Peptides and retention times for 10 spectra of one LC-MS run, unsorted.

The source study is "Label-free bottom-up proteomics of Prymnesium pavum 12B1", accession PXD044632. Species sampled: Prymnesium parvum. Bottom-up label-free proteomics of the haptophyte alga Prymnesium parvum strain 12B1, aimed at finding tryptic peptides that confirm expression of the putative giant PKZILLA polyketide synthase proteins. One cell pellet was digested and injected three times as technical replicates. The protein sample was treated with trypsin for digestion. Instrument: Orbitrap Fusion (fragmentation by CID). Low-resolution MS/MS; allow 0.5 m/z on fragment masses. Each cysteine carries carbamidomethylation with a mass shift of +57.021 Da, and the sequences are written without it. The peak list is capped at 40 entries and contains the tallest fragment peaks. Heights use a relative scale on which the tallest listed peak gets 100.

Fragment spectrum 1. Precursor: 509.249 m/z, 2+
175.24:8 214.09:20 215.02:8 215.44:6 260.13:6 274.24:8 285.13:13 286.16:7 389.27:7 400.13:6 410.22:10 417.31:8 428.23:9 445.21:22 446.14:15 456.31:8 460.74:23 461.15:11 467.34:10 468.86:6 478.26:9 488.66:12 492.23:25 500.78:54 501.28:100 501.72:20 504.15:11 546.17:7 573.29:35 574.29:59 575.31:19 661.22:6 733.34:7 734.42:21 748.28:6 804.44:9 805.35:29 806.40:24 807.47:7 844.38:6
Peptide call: VNACPMAVR (confident, 98%)
Matched peaks:
| m/z | ion |
|---|---|
| 175.24 | y(1) |
| 214.09 | b(2) |
| 274.24 | y(2) |
| 285.13 | b(3) |
| 428.23 | b(4)-NH3 |
| 445.21 | b(4) |
| 573.29 | y(5) |
| 733.34 | y(6) |
| 804.44 | y(7) |
RT (min): 36.1

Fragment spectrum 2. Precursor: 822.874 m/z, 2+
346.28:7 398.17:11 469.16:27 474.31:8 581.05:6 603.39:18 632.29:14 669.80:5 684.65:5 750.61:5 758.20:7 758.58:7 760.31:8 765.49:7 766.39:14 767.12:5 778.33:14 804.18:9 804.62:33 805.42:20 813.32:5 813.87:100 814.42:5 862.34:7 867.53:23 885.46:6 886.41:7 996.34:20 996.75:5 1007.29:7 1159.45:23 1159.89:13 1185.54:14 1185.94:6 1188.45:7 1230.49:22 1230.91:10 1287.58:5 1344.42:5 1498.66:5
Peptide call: QASQAYETYEQQAK (confident, 99%)
Matched peaks:
| m/z | ion |
|---|---|
| 346.28 | y(3) |
| 398.17 | b(4)-NH3 |
| 469.16 | b(5)-NH3 |
| 474.31 | y(4) |
| 603.39 | y(5) |
| 632.29 | b(6)-NH3 |
| 760.31 | b(7)-H2O |
| 766.39 | y(6) |
| 778.33 | b(7) |
| 813.87 | p-H2O²⁺ |
| 862.34 | b(8)-NH3 |
| 867.53 | y(7) |
| 996.34 | y(8) |
| 1159.45 | y(9) |
| 1230.49 | y(10) |
RT (min): 45.0

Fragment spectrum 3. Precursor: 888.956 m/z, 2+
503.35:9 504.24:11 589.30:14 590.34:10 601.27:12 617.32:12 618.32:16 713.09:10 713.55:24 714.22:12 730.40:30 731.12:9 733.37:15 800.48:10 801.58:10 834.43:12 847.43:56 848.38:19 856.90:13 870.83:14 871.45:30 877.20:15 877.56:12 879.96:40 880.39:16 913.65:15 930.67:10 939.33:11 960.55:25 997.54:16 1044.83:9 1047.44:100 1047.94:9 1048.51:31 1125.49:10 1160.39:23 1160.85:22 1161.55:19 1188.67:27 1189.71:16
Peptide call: FLENLISLNDDSQIR (confident, 99%)
Matched peaks:
| m/z | ion |
|---|---|
| 503.35 | y(4) |
| 504.24 | b(4) |
| 589.30 | a(5) |
| 601.27 | y(5)-NH3 |
| 617.32 | b(5) |
| 618.32 | y(5) |
| 730.40 | b(6) |
| 733.37 | y(6) |
| 800.48 | b(7)-NH3 |
| 847.43 | y(7) |
| 848.38 | y(7) iso1 |
| 879.96 | p-H2O²⁺ |
| 930.67 | b(8) |
| 960.55 | y(8) |
| 1047.44 | y(9) |
RT (min): 104.9

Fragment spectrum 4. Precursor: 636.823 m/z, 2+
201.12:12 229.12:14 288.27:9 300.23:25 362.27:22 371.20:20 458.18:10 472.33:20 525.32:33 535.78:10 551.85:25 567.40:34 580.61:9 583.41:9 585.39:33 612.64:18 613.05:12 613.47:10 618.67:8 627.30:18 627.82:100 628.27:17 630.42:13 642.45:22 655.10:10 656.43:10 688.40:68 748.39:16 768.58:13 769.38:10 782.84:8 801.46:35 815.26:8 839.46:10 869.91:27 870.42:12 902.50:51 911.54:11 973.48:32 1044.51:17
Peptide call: DLAATLYYNTK (confident, 99%)
Matched peaks:
| m/z | ion |
|---|---|
| 201.12 | a(2) |
| 229.12 | b(2) |
| 300.23 | b(3) |
| 362.27 | y(3) |
| 371.20 | b(4) |
| 472.33 | b(5) |
| 525.32 | y(4) |
| 567.40 | b(6)-H2O |
| 585.39 | b(6) |
| 627.82 | p-H2O²⁺ |
| 688.40 | y(5) |
| 748.39 | b(7) |
| 801.46 | y(6) |
| 902.50 | y(7) |
| 911.54 | b(8) |
| 973.48 | y(8) |
| 1044.51 | y(9) |
RT (min): 81.9

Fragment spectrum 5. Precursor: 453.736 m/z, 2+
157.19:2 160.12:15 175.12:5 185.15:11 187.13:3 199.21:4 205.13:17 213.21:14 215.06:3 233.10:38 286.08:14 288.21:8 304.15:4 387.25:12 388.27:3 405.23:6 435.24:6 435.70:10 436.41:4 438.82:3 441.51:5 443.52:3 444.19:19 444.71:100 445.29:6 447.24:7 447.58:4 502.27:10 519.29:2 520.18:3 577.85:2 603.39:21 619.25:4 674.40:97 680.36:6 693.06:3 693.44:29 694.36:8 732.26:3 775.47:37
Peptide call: MTATDVIR (confident, 99%)
Matched peaks:
| m/z | ion |
|---|---|
| 157.19 | y(1)-H2O |
| 175.12 | y(1) |
| 205.13 | a(2) |
| 215.06 | b(2)-H2O |
| 233.10 | b(2) |
| 286.08 | b(3)-H2O |
| 288.21 | y(2) |
| 304.15 | b(3) |
| 387.25 | y(3) |
| 405.23 | b(4) |
| 444.71 | p-H2O²⁺ |
| 502.27 | y(4) |
| 520.18 | b(5) |
| 603.39 | y(5) |
| 619.25 | b(6) |
| 674.40 | y(6) |
| 732.26 | b(7) |
| 775.47 | y(7) |
RT (min): 46.8

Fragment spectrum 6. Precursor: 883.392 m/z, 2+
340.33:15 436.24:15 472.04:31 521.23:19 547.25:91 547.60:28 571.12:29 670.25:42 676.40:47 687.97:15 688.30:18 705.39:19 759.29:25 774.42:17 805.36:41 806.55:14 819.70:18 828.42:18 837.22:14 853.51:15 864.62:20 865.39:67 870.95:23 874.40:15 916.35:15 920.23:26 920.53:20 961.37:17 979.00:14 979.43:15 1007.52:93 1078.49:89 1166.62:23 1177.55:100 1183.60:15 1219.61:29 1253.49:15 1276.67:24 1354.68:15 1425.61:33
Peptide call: EGSSEVVASDEEPFQR (confident, 99%)
Matched peaks:
| m/z | ion |
|---|---|
| 472.04 | b(5)-H2O |
| 547.25 | y(4) |
| 571.12 | b(6)-H2O |
| 670.25 | b(7)-H2O |
| 676.40 | y(5) |
| 688.30 | b(7) |
| 759.29 | b(8) |
| 805.36 | y(6) |
| 806.55 | y(6) iso1 |
| 828.42 | b(9)-H2O |
| 874.40 | p-H2O²⁺ |
| 920.23 | y(7) |
| 961.37 | b(10) |
| 1007.52 | y(8) |
| 1078.49 | y(9) |
| 1177.55 | y(10) |
| 1219.61 | b(12) |
| 1276.67 | y(11) |
RT (min): 62.0

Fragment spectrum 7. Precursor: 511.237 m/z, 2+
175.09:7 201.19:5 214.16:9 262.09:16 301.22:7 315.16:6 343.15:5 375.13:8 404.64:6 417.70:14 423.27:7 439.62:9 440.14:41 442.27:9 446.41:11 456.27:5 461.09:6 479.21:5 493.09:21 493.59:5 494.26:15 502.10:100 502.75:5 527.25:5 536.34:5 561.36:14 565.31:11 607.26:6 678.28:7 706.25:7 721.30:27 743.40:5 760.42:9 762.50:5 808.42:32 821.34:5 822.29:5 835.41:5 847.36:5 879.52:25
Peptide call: AAASCDALSR (confident, 99%)
Matched peaks:
| m/z | ion |
|---|---|
| 175.09 | y(1) |
| 214.16 | b(3) |
| 262.09 | y(2) |
| 301.22 | b(4) |
| 375.13 | y(3) |
| 404.64 | y(7)²⁺ |
| 440.14 | y(8)²⁺ |
| 446.41 | y(4) |
| 461.09 | b(5) |
| 502.10 | p-H2O²⁺ |
| 561.36 | y(5) |
| 721.30 | y(6) |
| 760.42 | b(8) |
| 808.42 | y(7) |
| 847.36 | b(9) |
| 879.52 | y(8) |
RT (min): 22.0

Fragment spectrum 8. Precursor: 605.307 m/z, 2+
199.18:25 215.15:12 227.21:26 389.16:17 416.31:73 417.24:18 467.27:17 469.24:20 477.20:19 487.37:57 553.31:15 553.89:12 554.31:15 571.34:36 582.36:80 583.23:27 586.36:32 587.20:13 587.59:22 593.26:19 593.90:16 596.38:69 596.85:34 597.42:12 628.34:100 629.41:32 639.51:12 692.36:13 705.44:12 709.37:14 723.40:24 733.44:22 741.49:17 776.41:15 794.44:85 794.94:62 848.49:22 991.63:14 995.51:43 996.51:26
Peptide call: LTFDFVAPDGK (confident, 99%)
Matched peaks:
| m/z | ion |
|---|---|
| 215.15 | b(2) |
| 416.31 | y(4) |
| 417.24 | y(4) iso1 |
| 469.24 | y(5)-H2O |
| 477.20 | b(4) |
| 487.37 | y(5) |
| 586.36 | y(6) |
| 587.20 | y(6) iso1 |
| 596.38 | p-H2O²⁺ |
| 705.44 | b(6)-H2O |
| 723.40 | b(6) |
| 733.44 | y(7) |
| 776.41 | b(7)-H2O |
| 794.44 | b(7) |
| 848.49 | y(8) |
| 995.51 | y(9) |
| 996.51 | y(9) iso1 |
RT (min): 91.2

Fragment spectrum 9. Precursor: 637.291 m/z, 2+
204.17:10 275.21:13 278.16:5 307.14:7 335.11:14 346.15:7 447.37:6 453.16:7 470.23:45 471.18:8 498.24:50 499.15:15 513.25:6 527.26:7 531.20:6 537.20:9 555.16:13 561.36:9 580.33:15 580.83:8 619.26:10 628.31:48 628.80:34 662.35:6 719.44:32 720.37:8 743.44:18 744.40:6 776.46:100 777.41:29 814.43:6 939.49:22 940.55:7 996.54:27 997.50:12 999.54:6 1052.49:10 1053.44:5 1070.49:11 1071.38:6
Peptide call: GGYGYGGTNTAAGK (confident, 99%)
Matched peaks:
| m/z | ion |
|---|---|
| 204.17 | y(2) |
| 275.21 | y(3) |
| 278.16 | b(3) |
| 307.14 | a(4) |
| 335.11 | b(4) |
| 346.15 | y(4) |
| 447.37 | y(5) |
| 470.23 | y(10)²⁺ or a(5) |
| 498.24 | b(5) |
| 499.15 | b(5) iso1 |
| 527.26 | a(6) |
| 537.20 | b(6)-H2O |
| 555.16 | b(6) |
| 561.36 | y(6) |
| 580.33 | y(12)²⁺ |
| 628.31 | p-H2O²⁺ |
| 662.35 | y(7) |
| 719.44 | y(8) |
| 720.37 | y(8) iso1 |
| 776.46 | y(9) |
| 777.41 | y(9) iso1 |
| 939.49 | y(10) |
| 940.55 | y(10) iso1 |
| 996.54 | y(11) |
| 997.50 | y(11) iso1 |
| 999.54 | b(11) |
| 1052.49 | b(12)-H2O |
| 1070.49 | b(12) |
| 1071.38 | b(12) iso1 |
RT (min): 29.2

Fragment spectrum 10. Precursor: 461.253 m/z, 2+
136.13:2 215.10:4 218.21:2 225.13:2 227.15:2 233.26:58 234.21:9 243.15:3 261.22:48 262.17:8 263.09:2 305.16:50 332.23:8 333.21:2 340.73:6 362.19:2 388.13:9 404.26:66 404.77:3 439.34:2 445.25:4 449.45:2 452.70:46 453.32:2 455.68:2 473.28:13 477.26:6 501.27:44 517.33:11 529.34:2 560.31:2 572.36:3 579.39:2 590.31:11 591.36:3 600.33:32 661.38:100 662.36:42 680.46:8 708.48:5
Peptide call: FIALDASGK (confident, 99%)
Matched peaks:
| m/z | ion |
|---|---|
| 233.26 | a(2) |
| 243.15 | b(2)-H2O |
| 261.22 | b(2) |
| 332.23 | b(3) |
| 362.19 | y(4) |
| 388.13 | y(8)²⁺ |
| 445.25 | b(4) |
| 452.70 | p-H2O²⁺ |
| 477.26 | y(5) |
| 560.31 | b(5) |
| 572.36 | y(6)-H2O |
| 590.31 | y(6) |
| 591.36 | y(6) iso1 |
| 661.38 | y(7) |
| 662.36 | y(7) iso1 |
RT (min): 54.8